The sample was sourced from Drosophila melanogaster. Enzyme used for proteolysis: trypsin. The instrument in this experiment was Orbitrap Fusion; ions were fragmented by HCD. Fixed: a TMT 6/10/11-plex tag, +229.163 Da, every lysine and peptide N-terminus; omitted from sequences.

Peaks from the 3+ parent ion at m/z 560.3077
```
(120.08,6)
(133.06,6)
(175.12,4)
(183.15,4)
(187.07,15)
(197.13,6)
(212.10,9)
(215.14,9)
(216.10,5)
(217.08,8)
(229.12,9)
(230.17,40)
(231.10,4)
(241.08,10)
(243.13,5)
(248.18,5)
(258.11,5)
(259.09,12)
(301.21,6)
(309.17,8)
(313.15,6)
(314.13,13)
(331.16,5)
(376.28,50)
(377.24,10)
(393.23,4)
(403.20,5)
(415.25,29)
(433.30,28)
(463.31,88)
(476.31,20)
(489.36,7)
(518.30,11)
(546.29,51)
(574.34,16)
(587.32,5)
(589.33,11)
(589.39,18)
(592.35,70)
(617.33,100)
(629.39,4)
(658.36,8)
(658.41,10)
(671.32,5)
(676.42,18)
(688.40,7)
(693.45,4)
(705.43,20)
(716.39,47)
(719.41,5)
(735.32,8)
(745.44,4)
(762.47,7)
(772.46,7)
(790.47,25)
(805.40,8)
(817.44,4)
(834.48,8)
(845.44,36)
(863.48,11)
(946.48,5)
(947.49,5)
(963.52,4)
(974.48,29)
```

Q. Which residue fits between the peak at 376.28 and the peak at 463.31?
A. The separation is 87.03, consistent with serine (S) at residue mass 87.03.

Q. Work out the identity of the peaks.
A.
- 215.14: internal EL-CO
- 217.08: internal ES
- 229.12: internal VE
- 230.17: intact tag
- 231.10: internal EE-CO
- 241.08: internal EE-H2O
- 243.13: internal EL
- 259.09: internal EE
- 301.21: b1+
- 376.28: y1+
- 415.25: b2+
- 463.31: y2+
- 518.30: a3+
- 546.29: b3+
- 574.34: y3-H2O+
- 589.33: a4+
- 592.35: y3+
- 617.33: b4+
- 688.40: y4-NH3+
- 705.43: y4+
- 716.39: b5+
- 834.48: y5+
- 845.44: b6+
- 946.48: a7+
- 947.49: a7+ 13C
- 963.52: y6+
- 974.48: b7+

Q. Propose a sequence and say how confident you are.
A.
#1 ANMAVEELESK [confident, 99%]

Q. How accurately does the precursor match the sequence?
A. The calculated m/z is 560.3077, so the error is 0.0 ppm.

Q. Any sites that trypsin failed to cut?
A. No.

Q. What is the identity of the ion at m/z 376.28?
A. The identity of the m/z 376.28 peak is y1+: the last residue (K), charge 1+.